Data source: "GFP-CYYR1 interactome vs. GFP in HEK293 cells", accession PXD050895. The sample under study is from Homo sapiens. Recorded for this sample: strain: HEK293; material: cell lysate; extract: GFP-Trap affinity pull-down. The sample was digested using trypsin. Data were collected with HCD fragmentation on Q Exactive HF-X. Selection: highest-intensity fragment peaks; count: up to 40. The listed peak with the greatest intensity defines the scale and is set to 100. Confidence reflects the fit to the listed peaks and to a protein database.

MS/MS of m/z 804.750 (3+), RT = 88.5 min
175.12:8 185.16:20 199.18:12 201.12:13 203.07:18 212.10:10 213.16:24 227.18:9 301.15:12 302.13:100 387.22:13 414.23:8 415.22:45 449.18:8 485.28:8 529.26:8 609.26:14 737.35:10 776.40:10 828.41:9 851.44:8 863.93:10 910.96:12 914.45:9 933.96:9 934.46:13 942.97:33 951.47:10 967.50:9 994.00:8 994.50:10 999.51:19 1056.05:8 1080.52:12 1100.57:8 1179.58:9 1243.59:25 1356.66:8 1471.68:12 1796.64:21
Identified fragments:
| m/z | ion |
|---|---|
| 609.26 | y5 |
| 737.35 | y6 +K |
| 951.47 | y8 +TL |
| 1080.52 | y9 +E |
| 1243.59 | y10 +Y |
| 1356.66 | y11 +I |
| 1471.68 | y12 +D |
| 828.41 | y14(2+) +AL |
| 863.93 | y15(2+) +A |
| 914.45 | y16(2+) +T |
| 942.97 | y17(2+) +G |
| 999.51 | y18(2+) +L |
| 1056.05 | y19(2+) +L |
| 203.07 | b2 +SD |
| 302.13 | b3 +V |
| 415.22 | b4 +L |
| 934.46 | y8-NH3 |
| 1179.58 | y10-CH4SO |
| 933.96 | y17-H2O(2+) |
| 967.50 | y18-CH4SO(2+) |
| 994.00 | b19-H2O(2+) |
| 994.50 | b19-NH3(2+) |
| 387.22 | a4 |
| 185.16 | internal-VL-CO |
| 199.18 | internal-LL-CO |
| 213.16 | internal-VL |
| 227.18 | internal-LL |
| 301.15 | internal-GTAA |
Peptide call: SDVLLGTAALDIYETLKSNNM[Oxidation]K
Match probability: 0.99
Mods: oxidation on M21
Backbone bonds with an ion: 14 of 21
Species: Homo sapiens
Stretches of unproven order: S1-D2, A9-L10, T15-L16, S18-K22